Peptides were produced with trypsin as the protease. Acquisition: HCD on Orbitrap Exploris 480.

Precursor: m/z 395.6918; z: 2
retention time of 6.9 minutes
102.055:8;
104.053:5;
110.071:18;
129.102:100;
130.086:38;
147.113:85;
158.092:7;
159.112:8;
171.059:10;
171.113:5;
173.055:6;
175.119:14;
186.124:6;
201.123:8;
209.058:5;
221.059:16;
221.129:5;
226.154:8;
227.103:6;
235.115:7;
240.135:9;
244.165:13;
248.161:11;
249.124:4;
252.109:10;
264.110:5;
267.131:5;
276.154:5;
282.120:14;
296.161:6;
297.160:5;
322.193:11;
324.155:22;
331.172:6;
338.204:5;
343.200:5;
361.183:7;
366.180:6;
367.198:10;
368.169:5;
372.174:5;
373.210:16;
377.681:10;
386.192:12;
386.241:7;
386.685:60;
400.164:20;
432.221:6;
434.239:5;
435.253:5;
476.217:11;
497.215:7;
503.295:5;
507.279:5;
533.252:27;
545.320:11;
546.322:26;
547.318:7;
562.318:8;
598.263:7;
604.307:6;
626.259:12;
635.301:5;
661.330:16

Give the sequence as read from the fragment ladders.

The 2+ precursor ion, m/z 395.6918, has neutral mass 789.369 Da.

y ladder (C-terminus first), start = water + proton (19.018):
y1 147.113: +128.095 = K
y2 276.154: +129.041 = E
y3 373.210: +97.056 = P
y4 476.217: +103.007 = C
y5 604.307: +128.090 = K
y6 661.330: +57.023 = G
Gap from the last y ion to MH+: 129.05 = E

The matched peptide reads EGKCPEK and has a calculated mass of 789.369 Da.

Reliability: 99%
Fragment assignments: 129.10 is y1-H2O, 147.11 is y1, 386.69 is precursor-H2O(2+), 130.09 is y1-NH3, 400.16 is b4-H2O, 373.21 is y3, 661.33 is y6, 626.26 is b6-H2O, 476.22 is y4, 102.06 is a1, 497.22 is b5-H2O, 604.31 is y5, 331.17 is y6(2+), 276.15 is y2, 297.16 is b3-H2O